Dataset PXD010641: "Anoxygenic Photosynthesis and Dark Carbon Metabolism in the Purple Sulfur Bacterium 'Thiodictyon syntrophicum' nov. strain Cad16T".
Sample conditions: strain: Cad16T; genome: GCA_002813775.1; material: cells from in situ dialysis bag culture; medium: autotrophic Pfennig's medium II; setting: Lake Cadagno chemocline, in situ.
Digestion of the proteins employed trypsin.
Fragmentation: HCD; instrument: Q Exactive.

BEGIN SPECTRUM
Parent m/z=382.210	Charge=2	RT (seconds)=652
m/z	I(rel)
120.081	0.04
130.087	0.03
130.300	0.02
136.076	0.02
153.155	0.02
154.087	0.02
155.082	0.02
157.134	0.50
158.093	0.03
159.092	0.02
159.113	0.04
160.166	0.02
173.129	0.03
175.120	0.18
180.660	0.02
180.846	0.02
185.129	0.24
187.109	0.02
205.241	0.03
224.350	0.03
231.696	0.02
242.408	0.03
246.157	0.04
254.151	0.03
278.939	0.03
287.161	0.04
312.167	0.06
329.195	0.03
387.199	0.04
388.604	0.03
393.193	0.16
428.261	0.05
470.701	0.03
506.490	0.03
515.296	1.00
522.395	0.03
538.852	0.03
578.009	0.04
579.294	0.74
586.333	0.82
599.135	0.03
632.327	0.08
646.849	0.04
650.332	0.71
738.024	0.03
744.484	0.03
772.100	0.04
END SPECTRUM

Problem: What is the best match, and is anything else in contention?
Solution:
#1 IASVM[Oxidation]AR (99%)

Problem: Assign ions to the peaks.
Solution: a2+ at 157.134, y1-NH3+ at 158.093, internal-SV-CO at 159.113, y1+ at 175.120, b2+ at 185.129, internal-SV at 187.109, y2+ at 246.157, b3-H2O+ at 254.151, y3-CH4SO+ at 329.195, y3+ at 393.193, y4-CH4SO+ at 428.261, y5-CH4SO+ at 515.296, y5+ at 579.294, y6-CH4SO+ at 586.333, y6-H2O+ at 632.327, y6+ at 650.332

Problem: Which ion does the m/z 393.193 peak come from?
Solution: The peak at m/z 393.193 is assigned to y3+, which represents the last 3 residues (MAR), charge 1+.

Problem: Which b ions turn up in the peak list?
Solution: b2.

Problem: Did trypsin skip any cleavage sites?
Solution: Count: 0.

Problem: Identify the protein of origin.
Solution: Phosphoenolpyruvate carboxykinase [GTP] (pckG, A0A2K8UD43), residues 235 to 241.